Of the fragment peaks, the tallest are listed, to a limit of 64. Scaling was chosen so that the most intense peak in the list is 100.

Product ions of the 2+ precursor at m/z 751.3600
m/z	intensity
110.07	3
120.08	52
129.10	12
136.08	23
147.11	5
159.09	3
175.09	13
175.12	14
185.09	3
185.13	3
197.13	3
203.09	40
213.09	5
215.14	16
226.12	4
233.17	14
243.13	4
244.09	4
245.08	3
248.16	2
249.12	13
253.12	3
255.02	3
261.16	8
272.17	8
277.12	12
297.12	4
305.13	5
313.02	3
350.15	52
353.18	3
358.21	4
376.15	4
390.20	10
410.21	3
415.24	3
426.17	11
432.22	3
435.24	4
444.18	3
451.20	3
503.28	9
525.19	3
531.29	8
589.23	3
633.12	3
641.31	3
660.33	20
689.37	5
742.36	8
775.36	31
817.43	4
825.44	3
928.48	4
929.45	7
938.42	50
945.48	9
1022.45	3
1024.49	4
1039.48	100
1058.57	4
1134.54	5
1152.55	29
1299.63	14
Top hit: MAFLTYDEVQER [almost certain, 99%]
Monoisotopic mass: 1500.6919 Da
Matched intensity: 70%
Bond coverage: 9 of 11
From protein: E3 ubiquitin-protein ligase CBL-C (CBLC, Q9ULV8)
Observed mass: 1500.705 Da
Peak annotations: F immonium (120.08); Y immonium (136.08); a2 (175.09); y1 (175.12); int. LT-H2O (197.13); b2 (203.09); int. LT (215.14); int. FL-CO (233.17); int. DE (245.08); int. FL (261.16); b3 (350.15); y3 (432.22); y4 (531.29); y10-H2O(2+) (641.31); y5 (660.33); y6 (775.36); y7 (938.42); y8-NH3 (1022.45); y8 (1039.48); y9-H2O (1134.54); y9 (1152.55); y10 (1299.63)

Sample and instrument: Organism(s): Homo sapiens. Peptide fragmentation: HCD.